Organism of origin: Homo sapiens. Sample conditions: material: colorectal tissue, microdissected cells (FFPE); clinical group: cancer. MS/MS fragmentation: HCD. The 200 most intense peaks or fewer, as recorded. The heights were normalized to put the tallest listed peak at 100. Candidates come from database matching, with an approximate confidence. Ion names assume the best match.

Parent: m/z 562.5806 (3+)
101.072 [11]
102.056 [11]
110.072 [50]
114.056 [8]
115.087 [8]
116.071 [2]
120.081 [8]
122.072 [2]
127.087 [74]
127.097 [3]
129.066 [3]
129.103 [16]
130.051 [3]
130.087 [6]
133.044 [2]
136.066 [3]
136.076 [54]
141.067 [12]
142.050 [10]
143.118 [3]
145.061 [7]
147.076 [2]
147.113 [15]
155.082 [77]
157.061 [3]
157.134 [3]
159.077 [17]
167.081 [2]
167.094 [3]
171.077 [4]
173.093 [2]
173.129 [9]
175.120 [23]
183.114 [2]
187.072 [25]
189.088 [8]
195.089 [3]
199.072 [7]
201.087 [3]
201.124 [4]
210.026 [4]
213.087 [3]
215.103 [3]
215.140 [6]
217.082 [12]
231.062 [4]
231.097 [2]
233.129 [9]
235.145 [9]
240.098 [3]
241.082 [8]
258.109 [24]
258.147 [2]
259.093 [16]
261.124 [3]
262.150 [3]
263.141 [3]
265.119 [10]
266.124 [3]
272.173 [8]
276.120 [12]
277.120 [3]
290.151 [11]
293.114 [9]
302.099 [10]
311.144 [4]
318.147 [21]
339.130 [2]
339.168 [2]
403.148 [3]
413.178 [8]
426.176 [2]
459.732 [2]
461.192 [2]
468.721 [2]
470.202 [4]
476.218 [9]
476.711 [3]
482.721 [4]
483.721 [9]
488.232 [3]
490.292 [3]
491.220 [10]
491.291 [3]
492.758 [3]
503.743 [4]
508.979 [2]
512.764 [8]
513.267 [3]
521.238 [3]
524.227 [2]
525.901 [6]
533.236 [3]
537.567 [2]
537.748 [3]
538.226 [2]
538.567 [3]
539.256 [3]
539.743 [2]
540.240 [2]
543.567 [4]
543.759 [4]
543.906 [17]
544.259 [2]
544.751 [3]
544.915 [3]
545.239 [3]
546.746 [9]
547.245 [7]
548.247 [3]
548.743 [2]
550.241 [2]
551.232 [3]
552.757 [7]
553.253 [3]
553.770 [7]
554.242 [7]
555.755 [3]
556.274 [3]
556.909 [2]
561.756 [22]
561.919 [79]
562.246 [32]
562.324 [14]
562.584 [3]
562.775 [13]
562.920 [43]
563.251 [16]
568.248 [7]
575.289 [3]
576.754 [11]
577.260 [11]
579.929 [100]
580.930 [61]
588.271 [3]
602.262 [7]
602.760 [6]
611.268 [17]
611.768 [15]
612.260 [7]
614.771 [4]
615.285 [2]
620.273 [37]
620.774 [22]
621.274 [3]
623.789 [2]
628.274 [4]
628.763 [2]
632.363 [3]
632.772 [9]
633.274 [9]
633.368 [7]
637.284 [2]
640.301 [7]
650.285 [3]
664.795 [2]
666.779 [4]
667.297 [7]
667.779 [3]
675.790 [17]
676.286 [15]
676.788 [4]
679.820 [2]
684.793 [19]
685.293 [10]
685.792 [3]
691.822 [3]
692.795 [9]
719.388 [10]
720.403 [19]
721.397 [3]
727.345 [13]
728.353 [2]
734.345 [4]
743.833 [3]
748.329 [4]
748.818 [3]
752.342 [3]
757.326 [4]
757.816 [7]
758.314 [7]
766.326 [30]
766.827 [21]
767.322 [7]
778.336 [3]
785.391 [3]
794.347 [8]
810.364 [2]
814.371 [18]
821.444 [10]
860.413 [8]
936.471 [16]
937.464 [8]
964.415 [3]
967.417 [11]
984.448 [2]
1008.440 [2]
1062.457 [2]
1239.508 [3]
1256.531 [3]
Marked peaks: {"155.082": "b(2)", "127.087": "a(2)", "136.076": "immonium Y", "110.072": "immonium H", "620.273": "y(13) 2+", "766.326": "y(15) 2+", "258.109": "y(2)-H2O", "620.774": "y(13) 2+ M+1", "766.827": "y(15) 2+ M+1", "318.147": "b(3)", "684.793": "y(14) 2+", "814.371": "y(8)", "611.268": "y(13)-H2O 2+", "675.790": "y(14)-H2O 2+", "259.093": "y(2)-NH3", "611.768": "y(13)-H2O 2+ M+1", "676.286": "y(14)-H2O 2+ M+1", "727.345": "y(7)", "276.120": "y(2)", "217.082": "int. ES", "290.151": "a(3)", "576.754": "y(12) 2+", "102.056": "immonium E", "577.260": "y(12) 2+ M+1", "101.072": "immonium Q", "265.119": "int. YE-CO", "685.293": "y(14) 2+ M+1", "233.129": "int. PY-CO", "293.114": "int. YE", "476.218": "y(9) 2+", "413.178": "y(3)", "189.088": "int. ES-CO", "145.061": "int. SG", "758.314": "y(15)-NH3 2+ M+1", "199.072": "int. ES-H2O", "767.322": "y(15) 2+ M+2", "640.301": "y(6)", "757.816": "y(15)-NH3 2+", "568.248": "y(12)-NH3 2+", "470.202": "y(4)", "757.326": "y(15)-H2O 2+", "676.788": "y(14)-H2O 2+ M+2", "628.274": "b(14)-H2O 2+", "543.567": "y(16) 3+", "621.274": "y(13) 2+ M+2", "130.051": "y(1)-H2O", "167.094": "int. GH-CO", "266.124": "int. HQ", "685.792": "y(14) 2+ M+2", "261.124": "int. PY", "195.089": "int. GH", "277.120": "y(2) M+1", "728.353": "y(7) M+1", "1008.440": "y(10)", "258.147": "int. SGL", "556.909": "precursor-NH3 3+", "637.284": "b(14) 2+"}
Possible sequences: {"GPYESGSGHSSGLGHQE": "99%"}
Mods: none; Monoisotopic mass: 1684.7077 Da; Error: +7.2 ppm; Backbone bonds with an ion: 13 of 16; Protein match: Hornerin (HRNR, Q86YZ3)